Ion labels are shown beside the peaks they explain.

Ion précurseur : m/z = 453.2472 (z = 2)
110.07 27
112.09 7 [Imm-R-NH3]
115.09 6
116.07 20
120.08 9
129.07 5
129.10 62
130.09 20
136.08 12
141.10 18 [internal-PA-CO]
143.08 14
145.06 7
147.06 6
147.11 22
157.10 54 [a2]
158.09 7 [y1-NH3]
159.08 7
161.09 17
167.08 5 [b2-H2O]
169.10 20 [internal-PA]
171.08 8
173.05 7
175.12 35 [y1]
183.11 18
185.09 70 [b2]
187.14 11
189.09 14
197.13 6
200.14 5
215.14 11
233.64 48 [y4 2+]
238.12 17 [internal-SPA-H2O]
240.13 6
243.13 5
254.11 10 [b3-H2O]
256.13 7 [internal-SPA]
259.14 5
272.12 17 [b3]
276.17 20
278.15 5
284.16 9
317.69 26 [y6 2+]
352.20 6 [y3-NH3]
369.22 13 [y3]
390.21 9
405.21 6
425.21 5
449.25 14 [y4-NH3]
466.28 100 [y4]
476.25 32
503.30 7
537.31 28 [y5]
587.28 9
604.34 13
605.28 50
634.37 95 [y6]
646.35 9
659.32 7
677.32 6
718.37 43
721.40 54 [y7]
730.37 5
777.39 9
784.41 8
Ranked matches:
#1 SPSPAPPPR (90%)
Elemental formula: C40H64N12O12 | Calculated monoisotopic mass: 904.4767 Da | Bond coverage: 6 of 8 | From protein: Serine/arginine repetitive matrix protein 1 (SRRM1, Q8IYB3) | Organism: Homo sapiens | Measured neutral mass: 904.480 Da | Residues whose order the peaks leave open: S1-P2
Looks chimeric with: STLEAETR (2+, m/z 453.73): b2 189.09, y2 276.17, y3 405.21, y4 476.25, y5 605.28, y6 718.37

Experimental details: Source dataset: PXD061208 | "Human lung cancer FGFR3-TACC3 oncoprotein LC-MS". The specimen is from Homo sapiens. Experimental condition: strain: A549; material: cell lysate immunoprecipitate; genotype: FGFR3 overexpression; extract: anti-FLAG immunoprecipitation. The digesting enzyme was trypsin. The fragmentation method was HCD, and the measurements were made on Orbitrap Exploris 480.